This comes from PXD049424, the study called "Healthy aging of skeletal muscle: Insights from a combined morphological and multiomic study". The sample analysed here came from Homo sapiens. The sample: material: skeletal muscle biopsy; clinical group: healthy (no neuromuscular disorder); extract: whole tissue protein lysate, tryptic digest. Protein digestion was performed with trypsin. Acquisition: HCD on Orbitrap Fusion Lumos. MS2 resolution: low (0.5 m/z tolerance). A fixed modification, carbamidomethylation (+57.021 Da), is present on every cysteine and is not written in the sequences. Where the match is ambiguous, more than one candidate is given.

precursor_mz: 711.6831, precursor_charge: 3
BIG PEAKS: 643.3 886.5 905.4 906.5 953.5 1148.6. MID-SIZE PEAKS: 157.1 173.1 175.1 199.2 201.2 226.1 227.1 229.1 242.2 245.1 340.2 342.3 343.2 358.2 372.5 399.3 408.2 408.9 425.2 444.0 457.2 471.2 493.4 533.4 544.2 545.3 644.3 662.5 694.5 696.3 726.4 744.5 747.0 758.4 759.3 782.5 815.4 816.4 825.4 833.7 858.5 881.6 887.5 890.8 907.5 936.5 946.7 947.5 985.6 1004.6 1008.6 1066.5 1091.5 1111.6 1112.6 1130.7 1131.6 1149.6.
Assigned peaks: {"175.1": "y1+ +R", "343.2": "y3+ +AD(-18.01)", "457.2": "y4+ +N", "229.1": "y4++", "544.2": "y5+ +S", "758.4": "y7+ +DV", "905.4": "y8+ +F", "1004.6": "y9+ +V", "1091.5": "y10+ +S", "1148.6": "y11+ +G", "881.6": "y18++", "744.5": "b8+", "815.4": "b9+ +A", "408.2": "b9++", "886.5": "b10+ +A", "444.0": "b10++", "985.6": "b11+ +V", "493.4": "b11++", "726.4": "b8-H2O+", "1111.6": "b13-H2O+", "858.5": "a10+", "643.3": "y6+ or b7+", "545.3": "y5+ M+1", "759.3": "y7+ M+1", "816.4": "b9+ M+1", "887.5": "b10+ M+1", "906.5": "y8+ M+1", "1112.6": "b13-H2O+ M+1", "1149.6": "y11+ M+1"}
Possible identities: {"RGTGGVDTAAVGSVFDVSNAD(-18.01)R": "more likely than not, 80%"}
Observed mass: 2132.027 Da